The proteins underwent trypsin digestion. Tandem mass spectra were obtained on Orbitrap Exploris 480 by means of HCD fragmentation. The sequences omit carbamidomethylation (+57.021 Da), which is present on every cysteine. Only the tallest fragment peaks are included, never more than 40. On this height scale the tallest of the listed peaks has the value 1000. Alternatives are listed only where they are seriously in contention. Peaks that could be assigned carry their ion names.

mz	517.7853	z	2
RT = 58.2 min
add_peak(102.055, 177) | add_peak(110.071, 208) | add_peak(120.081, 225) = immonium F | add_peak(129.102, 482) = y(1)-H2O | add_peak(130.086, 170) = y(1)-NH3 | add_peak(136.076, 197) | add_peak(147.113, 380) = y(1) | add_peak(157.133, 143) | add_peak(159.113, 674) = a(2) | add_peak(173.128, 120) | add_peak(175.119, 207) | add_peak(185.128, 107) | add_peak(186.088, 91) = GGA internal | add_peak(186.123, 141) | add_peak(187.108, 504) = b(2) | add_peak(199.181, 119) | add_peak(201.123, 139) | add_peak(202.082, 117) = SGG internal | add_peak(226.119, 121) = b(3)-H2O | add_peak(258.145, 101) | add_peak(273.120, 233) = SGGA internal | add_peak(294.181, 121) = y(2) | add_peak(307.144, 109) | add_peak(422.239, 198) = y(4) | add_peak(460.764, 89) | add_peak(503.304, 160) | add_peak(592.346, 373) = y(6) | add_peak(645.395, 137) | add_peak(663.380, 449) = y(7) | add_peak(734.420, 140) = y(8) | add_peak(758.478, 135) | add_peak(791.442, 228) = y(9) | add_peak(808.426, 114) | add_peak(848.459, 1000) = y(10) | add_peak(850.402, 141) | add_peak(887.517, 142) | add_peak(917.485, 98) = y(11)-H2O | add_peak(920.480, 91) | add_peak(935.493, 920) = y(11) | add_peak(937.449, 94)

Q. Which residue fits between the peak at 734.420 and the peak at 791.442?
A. Spacing 57.022 -> glycine (G), residue mass 57.021.

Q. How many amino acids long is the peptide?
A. Residue count: 12.

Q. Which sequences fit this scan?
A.
1) VSGGAAGIGAFK (0.99)

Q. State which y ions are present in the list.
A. y1, y2, y4, y6, y7, y8, y9, y10 and y11.

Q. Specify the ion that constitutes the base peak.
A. The peak at m/z 848.459 is y(10): the last 10 residues (GGAAGIGAFK), charge 1+.

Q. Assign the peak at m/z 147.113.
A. m/z 147.113 is y(1): the last residue (K), charge 1+.